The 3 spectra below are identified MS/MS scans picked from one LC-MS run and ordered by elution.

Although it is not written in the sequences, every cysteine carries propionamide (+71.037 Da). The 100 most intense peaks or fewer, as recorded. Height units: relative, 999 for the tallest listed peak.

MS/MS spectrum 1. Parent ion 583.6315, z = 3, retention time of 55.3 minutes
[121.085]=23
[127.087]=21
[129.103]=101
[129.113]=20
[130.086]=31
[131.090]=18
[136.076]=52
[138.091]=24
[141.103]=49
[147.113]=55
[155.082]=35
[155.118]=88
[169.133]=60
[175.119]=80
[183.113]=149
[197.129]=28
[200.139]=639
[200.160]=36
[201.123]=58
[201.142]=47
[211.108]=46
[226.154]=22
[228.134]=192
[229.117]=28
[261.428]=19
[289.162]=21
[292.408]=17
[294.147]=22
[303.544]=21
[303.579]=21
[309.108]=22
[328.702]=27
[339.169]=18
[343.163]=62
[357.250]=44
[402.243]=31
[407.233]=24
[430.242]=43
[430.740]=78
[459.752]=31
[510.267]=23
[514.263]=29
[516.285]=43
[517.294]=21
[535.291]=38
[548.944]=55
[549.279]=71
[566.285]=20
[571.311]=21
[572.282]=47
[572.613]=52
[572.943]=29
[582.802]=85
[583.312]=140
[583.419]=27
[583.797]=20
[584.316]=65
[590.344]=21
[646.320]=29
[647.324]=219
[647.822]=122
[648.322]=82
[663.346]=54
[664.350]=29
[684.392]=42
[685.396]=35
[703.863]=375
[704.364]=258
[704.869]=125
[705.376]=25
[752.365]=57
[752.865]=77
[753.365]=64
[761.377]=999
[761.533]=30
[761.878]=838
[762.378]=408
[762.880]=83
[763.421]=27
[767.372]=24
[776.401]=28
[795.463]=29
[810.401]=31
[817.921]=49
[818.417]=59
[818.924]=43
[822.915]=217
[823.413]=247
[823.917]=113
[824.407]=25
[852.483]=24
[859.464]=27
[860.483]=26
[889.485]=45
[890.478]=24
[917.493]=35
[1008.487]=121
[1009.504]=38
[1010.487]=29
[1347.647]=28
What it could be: {"NLDIERPTYMNLNR": 0.99}
Molecular formula: C74H121N23O24S | Matched intensity: 63% | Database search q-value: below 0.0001
Annotation: y(1) +R (175.119), y(2) +N (289.162), y(3) +L (402.243), y(4) +N (516.285), y(5) +M (647.324), y(6) +Y (810.401), y(8) +PT (1008.487), y(11)++ +IER (703.863), y(12)++ +D (761.377), y(13)++ +L (817.921), b(2) +NL (228.134), b(3) +D (343.163), b(11) (1347.647), y(12)-H2O++ (752.365), y(12)-NH3++ (752.865), b(2)-NH3 (211.108), a(2) (200.139), int LD-CO (201.123), int LD (229.117), int DIER (514.263), Imm-R (129.113), Imm-Y (136.076), a(2) 13C (201.142), y(4) 13C (517.294), y(5) 13C (648.322), y(11)++ 13C (704.364), y(11)++ 13C2 (704.869), y(11)++ 13C3 (705.376), y(12)-NH3++ 13C (753.365), y(12)++ 13C (761.878), y(12)++ 13C2 (762.378), y(12)++ 13C3 (762.880), y(13)++ 13C (818.417), y(13)++ 13C2 (818.924)
Looks chimeric with: IAKEEIFGPVQQIM(+15.99)K/3 at m/z 582.99, with y(1) (147.113), y(2) (294.147), y(3) (407.233), y(4) (535.291), b(5) (571.311), y(5) (663.346), b(6) (684.392)

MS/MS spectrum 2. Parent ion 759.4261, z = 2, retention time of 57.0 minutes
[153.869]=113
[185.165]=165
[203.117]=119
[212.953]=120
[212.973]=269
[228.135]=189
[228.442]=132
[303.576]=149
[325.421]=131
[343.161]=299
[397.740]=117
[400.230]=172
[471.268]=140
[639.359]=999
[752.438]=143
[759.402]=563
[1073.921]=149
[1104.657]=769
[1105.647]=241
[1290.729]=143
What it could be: {"VQDAPAALLPAAPAGR": 0.90}
Molecular formula: C67H112N20O20 | Matched intensity: 56% | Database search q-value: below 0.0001
Annotation: y(4) (400.230), y(5) +A (471.268), y(7) +PA (639.359), y(8) +L (752.438), y(12) (1104.657), y(14) +DA (1290.729), b(2) +VQ (228.135), b(3) +D (343.161)

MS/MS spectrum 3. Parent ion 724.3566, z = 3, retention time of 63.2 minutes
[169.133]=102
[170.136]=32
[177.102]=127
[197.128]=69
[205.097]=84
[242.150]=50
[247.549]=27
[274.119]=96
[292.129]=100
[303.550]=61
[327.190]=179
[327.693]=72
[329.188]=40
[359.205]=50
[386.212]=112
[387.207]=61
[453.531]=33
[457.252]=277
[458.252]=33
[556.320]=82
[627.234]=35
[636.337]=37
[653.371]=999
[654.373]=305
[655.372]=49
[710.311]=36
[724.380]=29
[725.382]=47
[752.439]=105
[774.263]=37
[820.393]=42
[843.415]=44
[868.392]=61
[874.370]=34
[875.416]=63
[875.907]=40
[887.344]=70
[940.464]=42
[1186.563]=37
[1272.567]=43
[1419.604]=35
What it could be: {"GFSLQLSDHSEAM(+15.99)VPVAGPGR": 0.90}
Molecular formula: C93H147N27O31S | Matched intensity: 83% | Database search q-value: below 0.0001
Annotation: y(3) +PGR (329.188), y(4) +G (386.212), y(5) +A (457.252), y(6) +V (556.320), y(7) +P (653.371), y(7)++ (327.190), y(8) +V (752.439), y(18)++ (940.464), b(2) +GF (205.097), b(3) +S (292.129), b(12) (1272.567), b(13) +M(+15.99) (1419.604), b(13)++ (710.311), y(7)-NH3 (636.337), y(17)-NH3++ (875.416), b(3)-H2O (274.119), b(4)-H2O (387.207), a(2) (177.102), int VP-CO (169.133), int VP (197.128), int LQ (242.150), int VP-CO 13C (170.136), y(7)++ 13C (327.693), y(5) 13C (458.252), y(7) 13C (654.373), y(7) 13C2 (655.372)

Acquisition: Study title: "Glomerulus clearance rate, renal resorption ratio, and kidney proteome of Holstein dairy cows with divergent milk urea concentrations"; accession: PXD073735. Sample species: Bos taurus. Peptides were generated by digestion with trypsin. The data come from Q Exactive HF.